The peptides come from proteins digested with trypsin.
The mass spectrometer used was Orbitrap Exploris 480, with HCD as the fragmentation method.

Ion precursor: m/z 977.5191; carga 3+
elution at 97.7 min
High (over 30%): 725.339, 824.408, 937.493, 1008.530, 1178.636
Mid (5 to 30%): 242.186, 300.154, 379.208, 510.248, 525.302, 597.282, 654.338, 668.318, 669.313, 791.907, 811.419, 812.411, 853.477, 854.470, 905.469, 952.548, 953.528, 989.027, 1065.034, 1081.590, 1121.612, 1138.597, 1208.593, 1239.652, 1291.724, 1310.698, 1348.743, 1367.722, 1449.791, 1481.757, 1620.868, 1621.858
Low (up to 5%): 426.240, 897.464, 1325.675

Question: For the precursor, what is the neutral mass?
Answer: 2929.535 Da, found by subtracting 1.00728 from the m/z and multiplying the difference by 3.

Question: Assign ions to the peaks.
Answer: 379.208 [y3 +GFR]; 510.248 [y4 +M]; 597.282 [y5 +S]; 668.318 [y6 +A]; 725.339 [y7 +G]; 824.408 [y8 +V]; 937.493 [y9 +L]; 1008.530 [y10 +A]; 1121.612 [y11 +L]; 1178.636 [y12 +G]; 1291.724 [y13 +I]; 1348.743 [y14 +G]; 1449.791 [y15 +T]; 1620.868 [y17 +GN]; 300.154 [b3 +GEL]; 525.302 [b5 +KP]; 853.477 [b9]; 952.548 [b10 +V]; 1081.590 [b11 +E]; 1138.597 [b12 +G]; 1239.652 [b13 +T]; 1310.698 [b14 +A]; 1367.722 [b15 +G]; 1481.757 [b16 +N]; 791.907 [b17 2+ +T]; 905.469 [b20 2+ +GIG]; 811.419 [b18-H2O 2+]; 989.027 [b22-NH3 2+]; 242.186 [internal-LK]; 1621.858 [y17 13C]

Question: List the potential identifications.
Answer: GELKPGGTIVEGTAGNTGIGLALVGASMGFR [99%]

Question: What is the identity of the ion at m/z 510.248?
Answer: The m/z 510.248 peak is y4, meaning the last 4 residues (MGFR), charge 1+.